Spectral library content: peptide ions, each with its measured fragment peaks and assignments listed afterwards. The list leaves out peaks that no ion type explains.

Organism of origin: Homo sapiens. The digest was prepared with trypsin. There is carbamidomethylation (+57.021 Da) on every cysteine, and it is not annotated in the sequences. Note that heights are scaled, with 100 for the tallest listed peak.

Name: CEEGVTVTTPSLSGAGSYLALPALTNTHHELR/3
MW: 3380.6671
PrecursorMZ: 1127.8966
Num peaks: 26
175.121 3 y1
262.087 5 a2
288.205 3 y2
290.083 9 b2
419.124 12 b3
476.147 11 b4
547.220 12 a5
554.310 5 y4
575.220 10 b5
658.246 11 b6-H2O
676.265 6 b6
691.364 2 y5
757.324 6 b7-H2O
792.410 3 y6
906.467 2 y7
959.424 3 b9-H2O
1007.506 6 y8
1253.681 13 y24 2+
1288.686 95 y11
1401.772 16 y12
1405.698 4 b28-H2O 2+
1472.788 7 y13
2405.271 100 y23
2506.304 17 y24
2607.373 42 y25
2807.490 71 y27
Confidence: firm